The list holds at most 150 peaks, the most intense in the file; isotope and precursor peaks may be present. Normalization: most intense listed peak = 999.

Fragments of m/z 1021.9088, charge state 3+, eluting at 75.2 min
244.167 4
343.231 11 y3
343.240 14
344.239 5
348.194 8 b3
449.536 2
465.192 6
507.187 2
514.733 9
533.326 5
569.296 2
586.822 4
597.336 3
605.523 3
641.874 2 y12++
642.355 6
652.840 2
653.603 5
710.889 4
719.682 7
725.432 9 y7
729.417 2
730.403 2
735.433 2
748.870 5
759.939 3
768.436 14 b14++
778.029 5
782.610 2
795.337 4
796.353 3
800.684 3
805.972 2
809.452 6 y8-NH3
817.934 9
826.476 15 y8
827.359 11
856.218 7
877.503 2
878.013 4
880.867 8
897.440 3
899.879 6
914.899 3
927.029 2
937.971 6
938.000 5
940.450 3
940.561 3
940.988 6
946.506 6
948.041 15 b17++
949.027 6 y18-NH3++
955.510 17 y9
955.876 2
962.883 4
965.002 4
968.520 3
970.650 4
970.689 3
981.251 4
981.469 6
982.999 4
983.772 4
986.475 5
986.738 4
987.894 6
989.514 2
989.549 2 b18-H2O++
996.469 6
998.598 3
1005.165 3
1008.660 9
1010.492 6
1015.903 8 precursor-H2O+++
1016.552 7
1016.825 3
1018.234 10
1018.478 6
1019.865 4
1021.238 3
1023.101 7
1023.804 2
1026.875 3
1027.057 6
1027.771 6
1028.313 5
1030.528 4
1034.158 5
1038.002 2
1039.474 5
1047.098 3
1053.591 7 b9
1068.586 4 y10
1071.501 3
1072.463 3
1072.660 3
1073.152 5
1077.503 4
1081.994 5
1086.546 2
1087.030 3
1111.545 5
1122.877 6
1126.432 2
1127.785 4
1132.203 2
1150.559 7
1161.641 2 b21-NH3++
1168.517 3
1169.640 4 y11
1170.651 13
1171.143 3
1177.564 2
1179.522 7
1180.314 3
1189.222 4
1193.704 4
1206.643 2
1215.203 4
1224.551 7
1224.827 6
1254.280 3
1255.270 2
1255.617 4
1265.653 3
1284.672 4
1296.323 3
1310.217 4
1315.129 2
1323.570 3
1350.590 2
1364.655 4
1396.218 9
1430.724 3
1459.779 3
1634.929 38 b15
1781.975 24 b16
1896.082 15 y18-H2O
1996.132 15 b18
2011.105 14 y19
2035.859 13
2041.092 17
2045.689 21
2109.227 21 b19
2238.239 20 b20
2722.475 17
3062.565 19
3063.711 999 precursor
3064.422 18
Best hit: VFTVDHKLLPVGQTVFITIETPDGIPVK
Estimated confidence: 90%
PTMs: none
Molecular formula: C144H231N33O40
Theoretical neutral mass: 3062.7056 Da
Backbone bonds with an ion: 11 of 27
Source protein: Complement C3 (C3, Q2UVX4)
Position in protein: 148-175
Order not shown by the fragments: V1-T3, V4-L9, P10-T14, P22-I25, P26-K28

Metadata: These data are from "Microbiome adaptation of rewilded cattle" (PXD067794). Organism(s): Bos taurus. Experimental condition: material: feces; setting: rewilded free-ranging herd, forest and coastal foraging; extract: microbial cell protein, in-gel tryptic digest. The protein sample was treated with trypsin for digestion. Mass spectrometer: timsTOF Pro.